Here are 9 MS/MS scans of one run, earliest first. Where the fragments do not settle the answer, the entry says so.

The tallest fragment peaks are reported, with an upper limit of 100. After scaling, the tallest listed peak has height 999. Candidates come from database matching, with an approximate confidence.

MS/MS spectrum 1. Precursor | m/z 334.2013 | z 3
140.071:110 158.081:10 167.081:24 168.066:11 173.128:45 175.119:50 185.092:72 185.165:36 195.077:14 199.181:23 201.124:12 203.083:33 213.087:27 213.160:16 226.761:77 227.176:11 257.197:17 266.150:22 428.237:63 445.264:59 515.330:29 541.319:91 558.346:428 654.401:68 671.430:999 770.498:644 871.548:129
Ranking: unassigned

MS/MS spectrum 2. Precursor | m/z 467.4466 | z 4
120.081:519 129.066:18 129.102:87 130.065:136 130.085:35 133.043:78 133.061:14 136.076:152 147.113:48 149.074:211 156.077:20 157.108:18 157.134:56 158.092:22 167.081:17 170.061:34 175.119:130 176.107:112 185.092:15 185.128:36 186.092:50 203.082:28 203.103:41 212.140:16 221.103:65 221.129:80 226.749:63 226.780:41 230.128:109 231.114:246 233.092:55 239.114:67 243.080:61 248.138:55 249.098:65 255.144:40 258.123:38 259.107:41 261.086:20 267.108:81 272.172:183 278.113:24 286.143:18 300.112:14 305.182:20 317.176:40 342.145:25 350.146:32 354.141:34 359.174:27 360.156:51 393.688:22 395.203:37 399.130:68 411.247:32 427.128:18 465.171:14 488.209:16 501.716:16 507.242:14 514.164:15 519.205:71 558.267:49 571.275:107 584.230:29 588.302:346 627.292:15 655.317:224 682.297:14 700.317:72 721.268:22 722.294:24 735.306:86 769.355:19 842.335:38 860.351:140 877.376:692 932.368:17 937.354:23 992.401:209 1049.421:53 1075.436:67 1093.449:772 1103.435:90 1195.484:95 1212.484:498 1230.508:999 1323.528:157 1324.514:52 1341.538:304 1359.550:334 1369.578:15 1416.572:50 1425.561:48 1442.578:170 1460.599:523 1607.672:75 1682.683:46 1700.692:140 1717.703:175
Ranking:
1. MQFTEHTDC[Carbamidomethyl]EC[Carbamidomethyl]RPR | 99%
Cleavages seen: 11 of 13
Annotated peaks:
120.08 immonium F
133.04 immonium C(cam)
157.11 y(1)-H2O+
158.09 y(1)-NH3+
175.12 y(1)+
221.10 int. HT-H2O
239.11 int. HT
243.08 b(2)-NH3+
249.10 int. EH-H2O
255.14 y(2)-NH3+
267.11 int. EH
272.17 y(2)+
286.14 y(4)-NH3++
354.14 int. HTD
359.17 y(5)++
411.25 y(3)-NH3+
571.28 y(4)-NH3+
588.30 y(4)+
700.32 y(5)-NH3+
722.29 y(11)-NH3++
860.35 y(6)-NH3+
877.38 y(6)+
992.40 y(7)+
1075.44 y(8)-H2O+
1093.45 y(8)+
1230.51 y(9)+
1341.54 y(10)-H2O+
1359.55 y(10)+
1442.58 y(11)-H2O+
1460.60 y(11)+
1607.67 y(12)+
1717.70 y(13)-H2O+

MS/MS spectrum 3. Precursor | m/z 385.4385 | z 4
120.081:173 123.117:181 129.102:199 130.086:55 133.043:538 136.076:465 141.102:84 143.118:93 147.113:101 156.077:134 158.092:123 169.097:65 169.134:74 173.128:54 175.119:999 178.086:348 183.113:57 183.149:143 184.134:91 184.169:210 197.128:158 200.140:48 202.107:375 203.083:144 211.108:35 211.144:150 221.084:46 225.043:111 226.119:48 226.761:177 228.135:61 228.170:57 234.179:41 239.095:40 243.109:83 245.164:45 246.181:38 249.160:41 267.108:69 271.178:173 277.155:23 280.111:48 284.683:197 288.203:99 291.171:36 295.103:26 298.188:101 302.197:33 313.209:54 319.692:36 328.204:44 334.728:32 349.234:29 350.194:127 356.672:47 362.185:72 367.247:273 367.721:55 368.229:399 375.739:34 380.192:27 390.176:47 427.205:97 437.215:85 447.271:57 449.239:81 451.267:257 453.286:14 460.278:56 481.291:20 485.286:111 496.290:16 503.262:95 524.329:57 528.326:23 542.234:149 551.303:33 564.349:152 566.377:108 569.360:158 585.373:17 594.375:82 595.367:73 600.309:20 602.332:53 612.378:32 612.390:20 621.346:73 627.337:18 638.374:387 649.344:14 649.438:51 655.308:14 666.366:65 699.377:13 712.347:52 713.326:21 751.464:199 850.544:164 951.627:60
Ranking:
1. HELGYNLGIDHDR | 99%
Cleavages seen: 8 of 12
Annotated peaks:
136.08 immonium Y
158.09 y(1)-NH3+
175.12 y(1)+
267.11 b(2)+
356.67 y(6)++
362.19 b(3)-H2O+
380.19 b(3)+
427.21 y(3)+
437.22 b(4)+
542.23 y(4)+
655.31 y(5)+
712.35 y(6)+

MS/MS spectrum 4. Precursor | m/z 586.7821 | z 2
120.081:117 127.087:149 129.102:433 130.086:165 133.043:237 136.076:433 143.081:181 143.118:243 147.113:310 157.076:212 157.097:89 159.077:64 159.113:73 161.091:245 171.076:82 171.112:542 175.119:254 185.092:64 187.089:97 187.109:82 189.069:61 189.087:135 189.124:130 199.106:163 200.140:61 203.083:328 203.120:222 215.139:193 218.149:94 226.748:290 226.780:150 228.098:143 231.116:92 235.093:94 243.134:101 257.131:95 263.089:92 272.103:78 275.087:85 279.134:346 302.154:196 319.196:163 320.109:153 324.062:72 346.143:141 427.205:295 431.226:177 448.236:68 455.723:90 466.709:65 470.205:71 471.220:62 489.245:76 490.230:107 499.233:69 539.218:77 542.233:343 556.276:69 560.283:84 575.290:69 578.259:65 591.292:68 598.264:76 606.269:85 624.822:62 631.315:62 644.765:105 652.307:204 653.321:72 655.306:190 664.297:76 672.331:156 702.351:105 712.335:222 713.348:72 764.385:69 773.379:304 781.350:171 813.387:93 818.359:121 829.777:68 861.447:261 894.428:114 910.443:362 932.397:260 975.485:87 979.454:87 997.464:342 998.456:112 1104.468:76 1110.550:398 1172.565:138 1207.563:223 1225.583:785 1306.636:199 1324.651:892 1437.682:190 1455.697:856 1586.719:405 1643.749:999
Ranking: unknown

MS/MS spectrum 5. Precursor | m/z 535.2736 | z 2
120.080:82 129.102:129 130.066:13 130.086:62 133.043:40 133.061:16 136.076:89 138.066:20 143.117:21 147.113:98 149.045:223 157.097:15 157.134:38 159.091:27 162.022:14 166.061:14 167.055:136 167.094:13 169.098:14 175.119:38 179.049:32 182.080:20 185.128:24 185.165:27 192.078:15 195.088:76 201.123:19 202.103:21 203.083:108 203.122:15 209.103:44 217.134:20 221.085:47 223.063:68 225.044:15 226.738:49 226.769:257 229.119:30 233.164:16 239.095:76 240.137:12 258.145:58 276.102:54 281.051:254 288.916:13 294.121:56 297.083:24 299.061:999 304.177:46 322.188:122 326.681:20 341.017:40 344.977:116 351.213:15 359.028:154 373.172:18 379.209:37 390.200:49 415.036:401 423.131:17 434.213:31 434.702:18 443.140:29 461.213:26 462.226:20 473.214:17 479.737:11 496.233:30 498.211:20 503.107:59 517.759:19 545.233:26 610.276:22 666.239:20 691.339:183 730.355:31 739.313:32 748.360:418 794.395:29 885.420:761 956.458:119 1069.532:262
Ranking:
1. LAHGPGFNEK | 99%
Cleavages seen: 7 of 9
Annotated peaks:
120.08 immonium F
129.10 y(1)-H2O+
130.09 y(1)-NH3+
147.11 y(1)+
157.13 a(2)+
185.13 b(2)+
258.15 y(2)-H2O+
304.18 b(3)-H2O+
322.19 b(3)+
351.21 a(4)+
373.17 y(3)-NH3+
379.21 b(4)+
390.20 y(3)+
434.21 y(8)-H2O++
434.70 y(8)-NH3++
462.23 b(9)++
545.23 int. PGFNE
691.34 y(6)+
730.36 y(7)-H2O+
748.36 y(7)+
794.40 b(8)+
885.42 y(8)+
956.46 y(9)+

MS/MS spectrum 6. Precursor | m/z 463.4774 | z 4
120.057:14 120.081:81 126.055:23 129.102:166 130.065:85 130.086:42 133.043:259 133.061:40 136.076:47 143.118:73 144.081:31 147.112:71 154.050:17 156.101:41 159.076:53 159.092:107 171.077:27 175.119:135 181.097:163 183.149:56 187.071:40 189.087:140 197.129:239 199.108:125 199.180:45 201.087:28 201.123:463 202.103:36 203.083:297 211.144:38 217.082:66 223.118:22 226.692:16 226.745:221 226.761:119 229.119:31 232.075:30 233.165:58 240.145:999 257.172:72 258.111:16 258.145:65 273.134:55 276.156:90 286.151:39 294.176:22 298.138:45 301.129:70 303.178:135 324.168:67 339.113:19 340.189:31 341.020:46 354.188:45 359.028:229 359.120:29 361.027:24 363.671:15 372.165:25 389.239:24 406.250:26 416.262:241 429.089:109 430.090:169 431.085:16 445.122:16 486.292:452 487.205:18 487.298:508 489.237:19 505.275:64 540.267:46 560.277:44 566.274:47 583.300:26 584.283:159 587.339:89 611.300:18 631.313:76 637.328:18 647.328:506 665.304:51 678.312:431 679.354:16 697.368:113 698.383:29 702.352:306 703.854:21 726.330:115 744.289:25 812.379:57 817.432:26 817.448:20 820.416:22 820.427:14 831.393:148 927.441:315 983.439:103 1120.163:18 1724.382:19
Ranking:
1. DISEDQDVKAEVDKMK via the M+1 peak | 35%
Annotated peaks:
129.10 y(1)-H2O+
130.09 y(1)-NH3+
147.11 y(1)+
201.12 a(2)+
229.12 b(2)+
298.14 b(3)-H2O+
406.25 y(3)+
637.33 y(11)-NH3++
665.30 b(12)++
820.43 y(7)+

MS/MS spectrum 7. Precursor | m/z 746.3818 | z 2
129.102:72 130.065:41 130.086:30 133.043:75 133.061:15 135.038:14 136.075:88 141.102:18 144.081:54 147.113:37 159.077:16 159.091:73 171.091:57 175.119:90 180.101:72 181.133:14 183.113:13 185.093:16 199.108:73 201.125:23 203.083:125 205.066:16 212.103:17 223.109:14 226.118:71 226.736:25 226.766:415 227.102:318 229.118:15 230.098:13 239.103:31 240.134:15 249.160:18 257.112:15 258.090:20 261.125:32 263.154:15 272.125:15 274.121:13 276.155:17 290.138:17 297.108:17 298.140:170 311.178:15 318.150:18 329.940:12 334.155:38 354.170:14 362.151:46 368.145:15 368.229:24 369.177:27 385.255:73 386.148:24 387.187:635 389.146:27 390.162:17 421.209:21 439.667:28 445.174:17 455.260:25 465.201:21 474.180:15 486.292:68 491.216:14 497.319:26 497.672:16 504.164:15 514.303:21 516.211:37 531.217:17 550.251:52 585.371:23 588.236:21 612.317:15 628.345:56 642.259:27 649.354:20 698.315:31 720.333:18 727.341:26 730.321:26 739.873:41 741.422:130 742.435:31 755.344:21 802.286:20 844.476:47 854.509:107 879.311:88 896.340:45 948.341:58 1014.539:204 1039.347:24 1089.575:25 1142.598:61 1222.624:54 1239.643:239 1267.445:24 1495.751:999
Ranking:
1. HNPQC[Carbamidomethyl]ILNEPLR via the M+1 peak | 99%
Cleavages seen: 9 of 11
Annotated peaks:
133.04 immonium C(cam)
175.12 y(1)+
368.23 y(3)-NH3+
385.26 y(3)+
514.30 y(4)+
628.35 y(5)+
741.42 y(6)+
854.51 y(7)+
1014.54 y(8)+
1142.60 y(9)+
1222.62 y(10)-NH3+
1239.64 y(10)+

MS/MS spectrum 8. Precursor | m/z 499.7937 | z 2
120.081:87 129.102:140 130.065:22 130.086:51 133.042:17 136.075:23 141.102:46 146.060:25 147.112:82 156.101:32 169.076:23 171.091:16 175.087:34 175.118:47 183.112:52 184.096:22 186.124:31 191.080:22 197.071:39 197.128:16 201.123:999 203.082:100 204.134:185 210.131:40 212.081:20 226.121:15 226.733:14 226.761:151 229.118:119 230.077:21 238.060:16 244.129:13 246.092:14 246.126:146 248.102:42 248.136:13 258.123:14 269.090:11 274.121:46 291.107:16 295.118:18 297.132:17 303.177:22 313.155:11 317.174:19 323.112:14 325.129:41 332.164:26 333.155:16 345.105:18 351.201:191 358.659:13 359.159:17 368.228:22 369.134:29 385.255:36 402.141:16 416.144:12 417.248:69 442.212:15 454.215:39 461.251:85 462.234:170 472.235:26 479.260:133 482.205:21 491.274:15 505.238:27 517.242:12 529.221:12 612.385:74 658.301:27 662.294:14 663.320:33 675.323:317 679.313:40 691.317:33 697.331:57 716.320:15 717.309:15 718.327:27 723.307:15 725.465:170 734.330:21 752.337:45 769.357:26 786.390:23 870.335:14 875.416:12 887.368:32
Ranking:
1. C[Carbamidomethyl]ILNIPLR | 35%
Annotated peaks:
133.04 a(1)+
175.12 y(1)+
246.13 a(2)+
274.12 b(2)+
368.23 y(3)-NH3+
385.26 y(3)+
491.27 prec-NH3++
612.39 y(5)+
725.47 y(6)+

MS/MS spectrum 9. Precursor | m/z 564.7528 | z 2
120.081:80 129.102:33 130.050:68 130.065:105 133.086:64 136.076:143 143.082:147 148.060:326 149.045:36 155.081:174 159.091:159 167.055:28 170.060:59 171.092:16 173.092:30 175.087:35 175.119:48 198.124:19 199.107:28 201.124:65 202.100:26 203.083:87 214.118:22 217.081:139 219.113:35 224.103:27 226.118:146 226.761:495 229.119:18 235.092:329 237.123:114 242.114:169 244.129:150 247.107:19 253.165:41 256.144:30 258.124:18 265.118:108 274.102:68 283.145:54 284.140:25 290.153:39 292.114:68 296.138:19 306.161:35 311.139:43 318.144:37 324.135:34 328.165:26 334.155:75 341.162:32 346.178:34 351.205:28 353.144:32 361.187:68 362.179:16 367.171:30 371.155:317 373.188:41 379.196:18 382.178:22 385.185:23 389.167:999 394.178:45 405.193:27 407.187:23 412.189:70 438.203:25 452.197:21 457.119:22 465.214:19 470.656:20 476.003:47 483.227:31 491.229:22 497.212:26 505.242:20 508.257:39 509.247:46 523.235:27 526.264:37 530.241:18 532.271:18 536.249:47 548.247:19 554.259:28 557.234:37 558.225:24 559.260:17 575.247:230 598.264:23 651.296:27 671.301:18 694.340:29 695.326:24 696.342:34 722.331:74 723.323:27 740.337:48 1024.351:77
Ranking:
1. AATYFWPGSE | 99%
Cleavages seen: 8 of 9
Annotated peaks:
120.08 immonium F
130.05 y(1)-H2O+
136.08 immonium Y
143.08 b(2)+
148.06 y(1)+
155.08 int. PG
159.09 immonium W
173.09 int. AT
217.08 y(2)-H2O+
224.10 int. PGS-H2O
226.12 b(3)-H2O+
235.09 y(2)+
237.12 int. TY-CO
242.11 int. PGS
244.13 b(3)+
247.11 int. TY-H2O
256.14 int. WP-CO
265.12 int. TY
274.10 y(3)-H2O+
283.15 int. YF-CO
284.14 int. WP
292.11 y(3)+
306.16 int. FW-CO
311.14 int. YF
334.16 int. FW
341.16 int. WPG
371.16 y(4)-H2O+
379.20 a(4)+
389.17 y(4)+
394.18 int. TYF-H2O
407.19 b(4)+
412.19 int. TYF
483.23 int. ATYF
526.26 a(5)+
536.25 b(5)-H2O+
554.26 b(5)+
557.23 y(5)-H2O+
575.25 y(5)+
598.26 int. TYFW
722.33 b(6)-H2O+
740.34 b(6)+

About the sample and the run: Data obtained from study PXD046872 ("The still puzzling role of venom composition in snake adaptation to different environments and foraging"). Sample details: material: venom (pooled per species); extract: in-solution tryptic digest (FASP); setting: wild-caught, Amazon rainforest. For digestion, trypsin was used. The data come from Orbitrap Exploris 480.